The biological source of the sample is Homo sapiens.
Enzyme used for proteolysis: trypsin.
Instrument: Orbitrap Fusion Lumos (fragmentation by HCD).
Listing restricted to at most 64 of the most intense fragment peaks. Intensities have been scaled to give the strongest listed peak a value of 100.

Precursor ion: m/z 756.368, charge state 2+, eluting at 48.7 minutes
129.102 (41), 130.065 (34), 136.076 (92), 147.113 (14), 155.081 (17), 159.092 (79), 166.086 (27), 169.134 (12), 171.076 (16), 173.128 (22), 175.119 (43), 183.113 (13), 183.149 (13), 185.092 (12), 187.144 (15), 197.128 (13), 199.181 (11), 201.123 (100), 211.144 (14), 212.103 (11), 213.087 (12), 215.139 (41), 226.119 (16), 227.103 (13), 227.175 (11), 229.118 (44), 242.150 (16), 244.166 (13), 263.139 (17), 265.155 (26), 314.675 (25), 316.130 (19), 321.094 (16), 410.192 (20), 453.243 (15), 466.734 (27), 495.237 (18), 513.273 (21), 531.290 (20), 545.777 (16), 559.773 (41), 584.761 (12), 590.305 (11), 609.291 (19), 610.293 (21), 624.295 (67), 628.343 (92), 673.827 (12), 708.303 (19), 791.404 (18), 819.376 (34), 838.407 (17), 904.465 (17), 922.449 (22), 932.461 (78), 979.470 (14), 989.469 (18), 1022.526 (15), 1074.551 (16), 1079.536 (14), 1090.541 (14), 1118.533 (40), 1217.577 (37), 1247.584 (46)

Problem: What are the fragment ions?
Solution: 166.086 is y(1), 265.155 is y(2), 453.243 is b(4), 590.305 is b(5), 819.376 is b(7), 410.192 is b(7)++, 932.461 is b(8), 466.734 is b(8)++, 1118.533 is b(9), 559.773 is b(9)++, 1247.584 is b(10), 624.295 is b(10)++, 673.827 is b(11)++, 185.092 is b(2)-H2O, 904.465 is a(8), 1090.541 is a(9), 159.092 is Imm-W

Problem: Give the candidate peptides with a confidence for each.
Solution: TTHLHNDLWEVF [0.99]

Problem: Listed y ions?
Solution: y1 and y2.

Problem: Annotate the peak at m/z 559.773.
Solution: m/z 559.773 is due to b(9)++, that is, the first 9 residues (TTHLHNDLW), charge 2+.

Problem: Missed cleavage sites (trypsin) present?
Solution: Count: 0.